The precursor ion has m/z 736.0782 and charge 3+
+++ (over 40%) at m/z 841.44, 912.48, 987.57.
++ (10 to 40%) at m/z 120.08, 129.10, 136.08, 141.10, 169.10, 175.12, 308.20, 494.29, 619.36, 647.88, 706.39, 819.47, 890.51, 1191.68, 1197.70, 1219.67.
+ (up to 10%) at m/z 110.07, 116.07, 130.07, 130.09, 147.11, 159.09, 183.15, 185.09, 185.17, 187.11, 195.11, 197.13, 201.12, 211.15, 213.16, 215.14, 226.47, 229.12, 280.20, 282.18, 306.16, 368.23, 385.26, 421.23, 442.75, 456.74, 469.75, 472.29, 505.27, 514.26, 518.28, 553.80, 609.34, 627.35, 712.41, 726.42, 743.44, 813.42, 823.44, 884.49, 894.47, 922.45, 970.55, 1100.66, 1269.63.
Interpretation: EIRDIVDAPPLPALSFSPLR, 99%
Modified residues: none
Formula: C101H164N26O29
Monoisotopic mass: 2205.2158 Da
Share of listed intensity explained: 86%
Backbone bonds with an ion: 15 of 19
Precursor neutral mass: 2205.213 Da
Stretches of unproven order: E1-D4, P18-L19
Fragment ions: 120.08 imm. F, 141.10 internal-AP-CO, 169.10 internal-AP, 175.12 y1, 183.15 internal-PL-CO, 185.09 internal-SP, 185.17 internal-IV-CO, 195.11 internal-PP, 201.12 internal-LS, 211.15 internal-PL, 213.16 internal-IV, 215.14 a2, 229.12 internal-DI, 282.18 internal-LPA, 308.20 internal-PPL, 368.23 y3-NH3, 385.26 y3, 421.23 b7++, 456.74 b8++, 472.29 y4, 494.29 y9++, 505.27 b9++, 514.26 b4, 553.80 b10++, 609.34 b5-H2O, 619.36 y5, 627.35 b5, 647.88 y12++, 706.39 y6, 726.42 b6, 819.47 y7, 823.44 b7-H2O, 841.44 b7, 884.49 a8, 890.51 y8, 894.47 b8-H2O, 912.48 b8, 987.57 y9, 1100.66 y10, 1191.68 a11, 1197.70 y11, 1219.67 b11

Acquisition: The proteins underwent trypsin digestion. For these spectra the fragmentation method was HCD.